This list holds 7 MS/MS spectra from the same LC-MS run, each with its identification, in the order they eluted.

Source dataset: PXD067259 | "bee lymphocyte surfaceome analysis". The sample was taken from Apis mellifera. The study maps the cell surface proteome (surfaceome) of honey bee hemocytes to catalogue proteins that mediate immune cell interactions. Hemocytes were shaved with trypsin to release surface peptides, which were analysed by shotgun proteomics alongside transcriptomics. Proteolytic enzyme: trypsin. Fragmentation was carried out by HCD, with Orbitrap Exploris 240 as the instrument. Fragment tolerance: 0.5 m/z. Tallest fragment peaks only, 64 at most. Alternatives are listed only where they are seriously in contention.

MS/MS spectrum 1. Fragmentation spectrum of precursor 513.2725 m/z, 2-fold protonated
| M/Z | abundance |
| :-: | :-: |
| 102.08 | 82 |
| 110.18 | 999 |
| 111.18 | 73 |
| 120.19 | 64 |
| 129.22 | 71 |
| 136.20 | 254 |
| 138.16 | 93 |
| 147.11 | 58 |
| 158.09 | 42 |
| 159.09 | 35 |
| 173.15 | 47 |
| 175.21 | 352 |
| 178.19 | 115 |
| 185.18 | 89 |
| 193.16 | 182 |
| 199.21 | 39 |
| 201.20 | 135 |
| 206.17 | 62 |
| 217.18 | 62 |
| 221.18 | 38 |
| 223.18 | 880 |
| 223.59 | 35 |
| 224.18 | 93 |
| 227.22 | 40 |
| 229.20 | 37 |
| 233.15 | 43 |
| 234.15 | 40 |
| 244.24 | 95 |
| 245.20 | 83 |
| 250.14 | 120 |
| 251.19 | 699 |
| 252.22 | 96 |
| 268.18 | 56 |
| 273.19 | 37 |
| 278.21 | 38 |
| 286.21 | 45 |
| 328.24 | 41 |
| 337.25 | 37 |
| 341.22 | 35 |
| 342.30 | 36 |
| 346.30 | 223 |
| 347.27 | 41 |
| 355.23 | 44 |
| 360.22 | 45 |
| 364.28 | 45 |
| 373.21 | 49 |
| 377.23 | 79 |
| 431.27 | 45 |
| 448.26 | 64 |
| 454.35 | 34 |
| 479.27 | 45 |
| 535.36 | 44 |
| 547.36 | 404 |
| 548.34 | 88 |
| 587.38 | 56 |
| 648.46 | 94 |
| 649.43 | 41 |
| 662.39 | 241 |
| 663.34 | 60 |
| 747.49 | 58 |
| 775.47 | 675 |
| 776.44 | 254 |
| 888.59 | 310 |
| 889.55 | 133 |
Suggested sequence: HLIDVASDR (0.99)
Formula: C43H72N14O15
Mass error: +0.3 ppm
Taxon: Apis mellifera
Precursor neutral mass: 1024.530 Da
Fragment ions:
y1-NH3 158.09
y1 175.21
a2 223.18
b2-H2O 233.15
b2 251.19
y2-NH3 273.19
b3-H2O 346.30
y3-NH3 360.22
b3 364.28
y3 377.23
y4-NH3 431.27
y4 448.26
b4 479.27
y5 547.36
y5 M+1 548.34
b6 649.43
y6 662.39
y6 M+1 663.34
y7 775.47
y7 M+1 776.44
y8 888.59
y8 M+1 889.55

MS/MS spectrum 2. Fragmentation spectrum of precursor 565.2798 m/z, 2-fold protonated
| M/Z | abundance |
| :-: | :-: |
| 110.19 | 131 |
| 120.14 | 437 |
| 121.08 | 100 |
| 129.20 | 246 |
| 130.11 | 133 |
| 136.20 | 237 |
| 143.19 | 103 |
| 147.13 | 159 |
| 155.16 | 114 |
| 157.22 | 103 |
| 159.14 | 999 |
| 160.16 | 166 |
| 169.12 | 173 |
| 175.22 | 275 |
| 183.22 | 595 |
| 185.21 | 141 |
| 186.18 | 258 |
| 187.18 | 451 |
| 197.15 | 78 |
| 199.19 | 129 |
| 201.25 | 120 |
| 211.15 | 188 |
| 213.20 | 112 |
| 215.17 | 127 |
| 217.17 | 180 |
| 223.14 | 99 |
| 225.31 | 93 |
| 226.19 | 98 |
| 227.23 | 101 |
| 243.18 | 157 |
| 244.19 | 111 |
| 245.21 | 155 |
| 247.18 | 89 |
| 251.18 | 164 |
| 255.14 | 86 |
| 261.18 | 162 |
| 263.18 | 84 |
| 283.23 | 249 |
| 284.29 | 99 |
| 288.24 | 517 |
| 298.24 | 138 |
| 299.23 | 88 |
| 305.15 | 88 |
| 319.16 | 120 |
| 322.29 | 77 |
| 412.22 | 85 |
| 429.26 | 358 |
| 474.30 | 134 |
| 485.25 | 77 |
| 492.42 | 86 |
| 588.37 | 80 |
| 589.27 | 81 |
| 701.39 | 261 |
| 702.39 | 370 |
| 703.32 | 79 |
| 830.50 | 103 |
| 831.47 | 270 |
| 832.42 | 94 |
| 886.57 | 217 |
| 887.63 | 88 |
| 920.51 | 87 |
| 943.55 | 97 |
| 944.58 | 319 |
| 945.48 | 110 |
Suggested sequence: SVLESEYFR (0.98)
Formula: C51H76N12O17
Mass error: -0.1 ppm
Taxon: Apis mellifera
Precursor neutral mass: 1128.545 Da
Fragment ions:
imm. F 120.14
imm. Y 136.20
y1-H2O 157.22
a2 159.14
b2-H2O 169.12
y1 175.22
b2 187.18
y2 322.29
b4 429.26
y3 485.25
y5 701.39
y6 830.50
y7 943.55

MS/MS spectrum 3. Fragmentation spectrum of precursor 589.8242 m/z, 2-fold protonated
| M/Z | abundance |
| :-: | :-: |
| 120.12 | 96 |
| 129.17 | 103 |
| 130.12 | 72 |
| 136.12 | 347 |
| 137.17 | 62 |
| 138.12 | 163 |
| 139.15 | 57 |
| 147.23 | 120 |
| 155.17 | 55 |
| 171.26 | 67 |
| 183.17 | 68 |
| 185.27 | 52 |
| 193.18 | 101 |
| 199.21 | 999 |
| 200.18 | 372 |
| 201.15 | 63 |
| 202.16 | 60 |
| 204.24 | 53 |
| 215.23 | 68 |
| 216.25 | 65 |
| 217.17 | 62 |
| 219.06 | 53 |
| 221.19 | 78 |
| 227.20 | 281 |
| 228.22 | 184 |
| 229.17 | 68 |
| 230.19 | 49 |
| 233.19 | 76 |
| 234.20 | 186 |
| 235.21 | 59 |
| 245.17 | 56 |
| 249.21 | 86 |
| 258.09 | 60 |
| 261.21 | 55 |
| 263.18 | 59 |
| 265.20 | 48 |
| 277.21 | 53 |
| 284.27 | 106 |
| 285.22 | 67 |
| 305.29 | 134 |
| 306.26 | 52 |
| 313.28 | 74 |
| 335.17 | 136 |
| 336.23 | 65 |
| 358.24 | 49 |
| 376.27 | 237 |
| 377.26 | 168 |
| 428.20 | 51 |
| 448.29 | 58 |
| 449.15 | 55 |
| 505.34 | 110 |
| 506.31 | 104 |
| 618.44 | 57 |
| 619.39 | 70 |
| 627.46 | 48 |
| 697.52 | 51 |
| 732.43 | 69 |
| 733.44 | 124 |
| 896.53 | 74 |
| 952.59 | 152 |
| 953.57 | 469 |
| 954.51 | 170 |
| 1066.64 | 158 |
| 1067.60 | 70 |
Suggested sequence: ILGYNLEAASK (0.99)
Formula: C53H87N13O17
Mass error: -0.4 ppm
Taxon: Apis mellifera
Precursor neutral mass: 1177.634 Da
Fragment ions:
y1-H2O 129.17
imm. Y 136.12
y1 147.23
a2 199.21
b2 227.20
y2 234.20
b3 284.27
y3 305.29
y4-H2O 358.24
y4 376.27
y8²⁺ 448.29
y5 505.34
y6 618.44
y7 732.43
y9 952.59

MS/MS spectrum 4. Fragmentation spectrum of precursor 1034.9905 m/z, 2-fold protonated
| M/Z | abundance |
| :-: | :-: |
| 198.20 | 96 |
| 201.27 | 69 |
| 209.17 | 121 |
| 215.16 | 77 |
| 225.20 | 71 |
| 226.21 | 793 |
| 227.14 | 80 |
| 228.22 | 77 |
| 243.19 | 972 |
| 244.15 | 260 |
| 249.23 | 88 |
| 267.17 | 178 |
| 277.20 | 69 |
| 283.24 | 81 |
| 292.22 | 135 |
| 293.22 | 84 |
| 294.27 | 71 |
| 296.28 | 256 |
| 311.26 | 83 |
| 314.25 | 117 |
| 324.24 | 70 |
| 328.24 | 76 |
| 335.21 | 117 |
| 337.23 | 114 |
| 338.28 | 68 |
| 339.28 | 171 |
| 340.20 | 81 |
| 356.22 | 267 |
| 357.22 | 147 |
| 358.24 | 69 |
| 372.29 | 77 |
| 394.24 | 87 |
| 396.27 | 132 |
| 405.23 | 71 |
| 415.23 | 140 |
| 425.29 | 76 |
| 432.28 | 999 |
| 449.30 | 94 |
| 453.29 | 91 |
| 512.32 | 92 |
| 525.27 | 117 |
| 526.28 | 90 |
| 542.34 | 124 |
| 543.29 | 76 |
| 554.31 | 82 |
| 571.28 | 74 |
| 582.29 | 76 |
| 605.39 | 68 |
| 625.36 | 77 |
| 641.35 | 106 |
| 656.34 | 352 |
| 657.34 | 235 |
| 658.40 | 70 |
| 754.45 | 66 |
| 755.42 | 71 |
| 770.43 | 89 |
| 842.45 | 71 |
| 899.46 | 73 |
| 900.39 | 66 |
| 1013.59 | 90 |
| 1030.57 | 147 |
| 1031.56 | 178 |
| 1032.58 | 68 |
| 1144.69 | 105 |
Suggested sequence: NQINENNVISTSVHEEEI (0.90)
Formula: C85H137N25O35
Mass error: -2.1 ppm
Taxon: Apis mellifera
Precursor neutral mass: 2067.966 Da
Fragment ions:
a2 215.16
b2-H2O 225.20
b2-NH3 226.21
b2 243.19
a3 328.24
b3-NH3 339.28
b3 356.22
y3-H2O 372.29
b4-NH3 453.29
a5 571.28
b5-NH3 582.29
y5 656.34
y6 755.42
y7 842.45
y9 1030.57

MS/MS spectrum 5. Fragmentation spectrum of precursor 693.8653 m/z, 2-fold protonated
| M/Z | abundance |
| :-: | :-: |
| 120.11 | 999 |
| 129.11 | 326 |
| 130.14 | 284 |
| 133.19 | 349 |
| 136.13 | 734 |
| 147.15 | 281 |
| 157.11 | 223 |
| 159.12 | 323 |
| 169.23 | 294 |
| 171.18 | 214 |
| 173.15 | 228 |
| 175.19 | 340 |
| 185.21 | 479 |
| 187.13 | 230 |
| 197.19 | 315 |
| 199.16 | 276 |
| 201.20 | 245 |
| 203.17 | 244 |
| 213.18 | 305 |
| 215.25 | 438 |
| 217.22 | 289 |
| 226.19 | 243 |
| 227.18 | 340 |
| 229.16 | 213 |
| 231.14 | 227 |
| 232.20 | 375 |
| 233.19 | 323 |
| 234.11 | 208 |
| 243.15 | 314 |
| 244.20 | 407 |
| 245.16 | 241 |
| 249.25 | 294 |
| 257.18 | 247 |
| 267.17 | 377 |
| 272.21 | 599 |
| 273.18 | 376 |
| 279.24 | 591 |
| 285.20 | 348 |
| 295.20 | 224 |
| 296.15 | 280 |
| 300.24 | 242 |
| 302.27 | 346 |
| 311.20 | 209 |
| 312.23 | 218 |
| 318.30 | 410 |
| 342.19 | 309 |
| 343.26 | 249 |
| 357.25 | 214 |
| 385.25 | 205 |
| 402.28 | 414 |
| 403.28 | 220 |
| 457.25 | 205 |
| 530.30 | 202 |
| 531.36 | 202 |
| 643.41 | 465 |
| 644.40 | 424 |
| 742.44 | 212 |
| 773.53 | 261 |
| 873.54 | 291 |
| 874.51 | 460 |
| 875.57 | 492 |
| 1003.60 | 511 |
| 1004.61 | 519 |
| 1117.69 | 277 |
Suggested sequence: GDVLETEIQGLGR (0.90)
Formula: C58H99N17O22
Mass error: +0.7 ppm
Taxon: Apis mellifera
Precursor neutral mass: 1385.716 Da
Fragment ions:
y1-H2O 157.11
b2 173.15
y1 175.19
y2 232.20
a3 244.20
b3 272.21
a4 357.25
b4 385.25
y4 402.28
y5 530.30
y6 643.41
y8 873.54

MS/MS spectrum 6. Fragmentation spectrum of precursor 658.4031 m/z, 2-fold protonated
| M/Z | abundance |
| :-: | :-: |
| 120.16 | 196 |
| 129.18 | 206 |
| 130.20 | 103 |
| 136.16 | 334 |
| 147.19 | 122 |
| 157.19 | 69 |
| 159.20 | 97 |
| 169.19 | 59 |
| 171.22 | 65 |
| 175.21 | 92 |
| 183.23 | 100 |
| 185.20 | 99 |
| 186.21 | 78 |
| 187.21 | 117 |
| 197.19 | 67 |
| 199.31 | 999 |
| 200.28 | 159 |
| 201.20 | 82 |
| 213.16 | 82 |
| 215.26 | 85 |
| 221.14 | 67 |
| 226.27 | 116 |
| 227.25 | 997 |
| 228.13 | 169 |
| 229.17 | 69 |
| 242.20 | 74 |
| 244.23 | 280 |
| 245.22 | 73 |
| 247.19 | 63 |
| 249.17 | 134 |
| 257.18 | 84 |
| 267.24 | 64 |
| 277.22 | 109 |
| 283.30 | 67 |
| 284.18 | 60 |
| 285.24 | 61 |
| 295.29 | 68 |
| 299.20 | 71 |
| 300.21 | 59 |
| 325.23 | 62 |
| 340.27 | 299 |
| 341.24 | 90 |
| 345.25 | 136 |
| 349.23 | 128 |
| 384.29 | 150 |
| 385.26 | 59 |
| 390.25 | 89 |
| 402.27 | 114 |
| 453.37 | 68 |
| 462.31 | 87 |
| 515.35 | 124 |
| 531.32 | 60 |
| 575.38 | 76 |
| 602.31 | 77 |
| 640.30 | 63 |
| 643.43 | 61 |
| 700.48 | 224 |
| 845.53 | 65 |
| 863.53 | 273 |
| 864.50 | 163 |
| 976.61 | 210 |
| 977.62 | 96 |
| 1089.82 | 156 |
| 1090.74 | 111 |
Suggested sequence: IIILYGQIGTPK (0.99)
Formula: C63H106N14O16
Mass error: +0.4 ppm
Taxon: Apis mellifera
Precursor neutral mass: 1314.792 Da
Fragment ions:
y1-H2O 129.18
imm. Y 136.16
y1 147.19
a2 199.31
y2-H2O 226.27
b2 227.25
y2 244.23
b3 340.27
y3 345.25
y4-H2O 384.29
y4 402.27
b4 453.37
y5 515.35
y6 643.43
y7 700.48
y8-H2O 845.53
y8 863.53
y8 M+1 864.50
y9 976.61
y9 M+1 977.62
y10 1089.82
y10 M+1 1090.74

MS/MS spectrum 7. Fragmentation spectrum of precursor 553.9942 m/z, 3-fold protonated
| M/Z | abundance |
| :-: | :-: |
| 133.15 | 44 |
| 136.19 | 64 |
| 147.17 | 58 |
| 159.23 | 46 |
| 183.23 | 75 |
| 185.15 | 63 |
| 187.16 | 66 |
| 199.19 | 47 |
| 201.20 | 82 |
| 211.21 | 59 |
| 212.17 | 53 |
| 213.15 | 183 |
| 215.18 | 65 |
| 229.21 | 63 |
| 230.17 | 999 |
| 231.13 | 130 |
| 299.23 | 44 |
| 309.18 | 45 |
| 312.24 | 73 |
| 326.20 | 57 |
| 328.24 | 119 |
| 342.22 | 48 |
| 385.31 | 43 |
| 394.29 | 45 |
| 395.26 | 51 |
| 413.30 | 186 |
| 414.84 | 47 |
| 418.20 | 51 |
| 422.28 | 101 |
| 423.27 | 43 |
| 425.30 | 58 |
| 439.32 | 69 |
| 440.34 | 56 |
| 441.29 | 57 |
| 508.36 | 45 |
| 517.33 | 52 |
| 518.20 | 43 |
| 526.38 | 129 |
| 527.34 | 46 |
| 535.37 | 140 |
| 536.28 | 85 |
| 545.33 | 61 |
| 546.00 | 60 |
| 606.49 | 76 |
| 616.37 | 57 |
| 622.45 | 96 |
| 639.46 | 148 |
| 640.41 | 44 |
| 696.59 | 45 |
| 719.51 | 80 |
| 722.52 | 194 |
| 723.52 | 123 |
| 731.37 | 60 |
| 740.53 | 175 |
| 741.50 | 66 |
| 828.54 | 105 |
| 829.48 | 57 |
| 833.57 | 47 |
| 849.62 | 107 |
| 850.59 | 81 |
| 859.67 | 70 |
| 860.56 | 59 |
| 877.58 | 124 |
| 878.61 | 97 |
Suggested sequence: LPPNIIAIPDVVEAAK (0.90)
Formula: C77H130N18O22
Mass error: +0.0 ppm
Precursor neutral mass: 1658.961 Da
Fragment ions:
y1 147.17
a2 183.23
y2-NH3 201.20
b2 211.21
y8²⁺ 414.84
y4 418.20
b4 422.28
b5 535.37
y6 616.37
b7 719.51
y7 731.37
y8 828.54
y8 M+1 829.48